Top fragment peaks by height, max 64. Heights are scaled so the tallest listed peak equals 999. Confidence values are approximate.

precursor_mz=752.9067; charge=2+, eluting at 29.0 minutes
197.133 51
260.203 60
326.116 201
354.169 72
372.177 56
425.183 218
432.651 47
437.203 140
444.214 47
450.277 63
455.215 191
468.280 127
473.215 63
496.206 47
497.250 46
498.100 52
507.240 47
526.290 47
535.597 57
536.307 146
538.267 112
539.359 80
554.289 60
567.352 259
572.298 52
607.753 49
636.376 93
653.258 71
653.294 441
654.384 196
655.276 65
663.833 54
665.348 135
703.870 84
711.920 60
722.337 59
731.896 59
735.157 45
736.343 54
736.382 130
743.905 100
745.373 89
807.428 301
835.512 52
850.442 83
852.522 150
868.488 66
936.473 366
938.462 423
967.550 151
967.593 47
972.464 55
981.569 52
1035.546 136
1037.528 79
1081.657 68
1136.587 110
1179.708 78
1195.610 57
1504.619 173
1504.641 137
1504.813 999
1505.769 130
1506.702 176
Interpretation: VPIGTVSVVDLVC[+47.9847]R - 85%
Modified residues: trioxidation on C13; Elemental formula: C64H113N17O22S; Monoisotopic mass: 1503.7967 Da; Precursor error: +1.4 ppm; Explained intensity: 48%; Cleavages seen: 8 of 13; Order taken from the database: V1-I3, G4-T5, C13-R14
Labelled peaks:
326.116,y2
425.183,y3
450.277,b5-H2O
468.280,b5
538.267,y4
539.359,a6
567.352,b6
636.376,b7-H2O
653.294,y5
654.384,b7
743.905,p-H2O(2+)
852.522,b9
938.462,y8
967.550,b10
1037.528,y9
1179.708,b12
1195.610,y11
1504.813,p

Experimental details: Peptides were produced with trypsin as the protease. Instrument = timsTOF Pro.